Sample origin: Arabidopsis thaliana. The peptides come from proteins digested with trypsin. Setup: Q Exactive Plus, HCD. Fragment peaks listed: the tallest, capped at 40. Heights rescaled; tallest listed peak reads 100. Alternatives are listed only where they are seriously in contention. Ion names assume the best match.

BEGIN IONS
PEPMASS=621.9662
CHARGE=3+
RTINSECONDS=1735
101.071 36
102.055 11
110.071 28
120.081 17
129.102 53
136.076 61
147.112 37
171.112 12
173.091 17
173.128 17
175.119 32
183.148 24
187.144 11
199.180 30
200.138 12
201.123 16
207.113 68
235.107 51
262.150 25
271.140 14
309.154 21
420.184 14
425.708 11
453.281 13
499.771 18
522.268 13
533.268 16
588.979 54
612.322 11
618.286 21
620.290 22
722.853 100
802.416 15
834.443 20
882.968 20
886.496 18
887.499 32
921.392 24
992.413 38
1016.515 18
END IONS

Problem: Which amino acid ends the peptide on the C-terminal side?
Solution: Residue: arginine (R).

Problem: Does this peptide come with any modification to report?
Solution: Yes, the peptide bears a diglycine remnant of ubiquitin on K7.

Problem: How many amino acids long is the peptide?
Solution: The peptide is 17 residues long.

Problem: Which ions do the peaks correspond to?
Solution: y1 +R at 175.119; y2 +S at 262.150; y5 +GVD at 533.268; y6 +S at 620.290; y9 +GDE at 921.392; y10 +A at 992.413; y13²⁺ +PIK(+114.04) at 722.853; b2 +AY at 235.107; b4 +GQ at 420.184; b6-H2O at 612.322; a2 at 207.113; internal PIK(+114.04) at 453.281; immonium Q at 101.071; immonium E at 102.055; immonium Y at 136.076

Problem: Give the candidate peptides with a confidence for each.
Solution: AYGQPIK(+114.04)AGDESGVDSR - very strong, 99%

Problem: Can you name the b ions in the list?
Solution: b2 and b4.

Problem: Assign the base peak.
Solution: That's y13²⁺ at m/z 722.853, in other words the last 13 residues (PIKAGDESGVDSR), charge 2+.